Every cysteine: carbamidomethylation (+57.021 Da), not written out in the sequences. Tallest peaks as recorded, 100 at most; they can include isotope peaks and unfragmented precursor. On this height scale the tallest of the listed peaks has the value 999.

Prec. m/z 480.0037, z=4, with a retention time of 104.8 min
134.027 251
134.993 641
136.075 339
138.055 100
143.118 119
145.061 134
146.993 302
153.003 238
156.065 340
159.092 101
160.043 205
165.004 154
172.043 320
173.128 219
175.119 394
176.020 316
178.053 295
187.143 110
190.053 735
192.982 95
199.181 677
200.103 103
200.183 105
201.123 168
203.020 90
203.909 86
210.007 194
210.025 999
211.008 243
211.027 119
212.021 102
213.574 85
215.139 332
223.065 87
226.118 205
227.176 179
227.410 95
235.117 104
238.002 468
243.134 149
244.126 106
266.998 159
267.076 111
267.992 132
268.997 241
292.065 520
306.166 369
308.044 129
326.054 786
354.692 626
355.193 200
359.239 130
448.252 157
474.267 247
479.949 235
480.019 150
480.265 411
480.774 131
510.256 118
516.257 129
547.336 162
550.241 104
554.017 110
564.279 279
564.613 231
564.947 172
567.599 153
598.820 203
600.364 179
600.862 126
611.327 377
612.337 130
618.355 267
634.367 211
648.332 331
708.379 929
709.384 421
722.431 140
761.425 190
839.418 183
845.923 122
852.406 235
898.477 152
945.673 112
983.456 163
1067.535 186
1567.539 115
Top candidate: LLSGTSYKDLMPHDLAR
ID confidence: 99%
Modified residues: none; Theoretical neutral mass: 1915.9826 Da; Mass error: +1.6 ppm; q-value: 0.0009; Measured neutral mass: 1915.986 Da; Order not shown by the fragments: S3-G4, T5-K8, D9-L10, L15-A16
Fragment ions: 136.075 = imm Y, 175.119 = y1, 199.181 = a2, 200.183 = a2 M+1, 227.176 = b2, 306.166 = y5++, 354.692 = y6++, 355.193 = y6++ M+1, 359.239 = y3, 474.267 = y4, 516.257 = y13+++, 564.279 = y15+++, 564.613 = y15+++ M+1, 564.947 = y15+++ M+2, 611.327 = y5, 708.379 = y6, 709.384 = y6 M+1, 839.418 = y7, 845.923 = y15++, 1067.535 = y9

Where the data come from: Organisms in this study: Homo sapiens and Mus musculus. Digested with trypsin. The instrument used was Q Exactive.